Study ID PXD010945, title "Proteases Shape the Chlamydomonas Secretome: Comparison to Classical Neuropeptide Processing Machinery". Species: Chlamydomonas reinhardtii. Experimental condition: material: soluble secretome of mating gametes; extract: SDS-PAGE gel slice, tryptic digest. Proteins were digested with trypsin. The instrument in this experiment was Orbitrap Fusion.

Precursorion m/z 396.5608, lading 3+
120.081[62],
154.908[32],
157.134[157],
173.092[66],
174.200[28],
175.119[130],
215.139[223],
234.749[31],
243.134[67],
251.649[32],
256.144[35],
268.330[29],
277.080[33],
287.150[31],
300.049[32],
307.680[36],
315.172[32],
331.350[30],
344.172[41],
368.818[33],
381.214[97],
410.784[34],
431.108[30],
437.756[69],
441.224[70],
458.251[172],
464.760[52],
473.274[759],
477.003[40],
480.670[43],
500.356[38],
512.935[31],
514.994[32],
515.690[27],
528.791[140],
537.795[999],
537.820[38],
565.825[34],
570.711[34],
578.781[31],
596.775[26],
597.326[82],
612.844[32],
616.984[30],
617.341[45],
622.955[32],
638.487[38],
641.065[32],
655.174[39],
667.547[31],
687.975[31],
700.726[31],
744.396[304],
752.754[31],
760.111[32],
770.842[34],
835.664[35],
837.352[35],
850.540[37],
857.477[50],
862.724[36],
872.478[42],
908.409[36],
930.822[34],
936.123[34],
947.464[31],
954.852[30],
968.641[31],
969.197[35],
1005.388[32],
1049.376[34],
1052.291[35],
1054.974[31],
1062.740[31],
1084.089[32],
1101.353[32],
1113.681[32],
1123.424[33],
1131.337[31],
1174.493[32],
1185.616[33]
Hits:
  IEAIFRPWR - 99%
Molecular formula: C57H86N16O12; Mass error: -0.5 ppm; Bond coverage: 7 of 8; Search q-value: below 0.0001
Marked peaks: imm F = 120.081 | y1 = 175.119 | a2 = 215.139 | b2 = 243.134 | y4++ = 307.680 | y2-NH3 = 344.172 | y5++ = 381.214 | y6++ = 437.756 | y3-NH3 = 441.224 | y3 = 458.251 | y7-NH3++ = 464.760 | y7++ = 473.274 | y8-H2O++ = 528.791 | y8++ = 537.795 | y4-NH3 = 597.326 | y5-NH3 = 744.396 | y6-NH3 = 857.477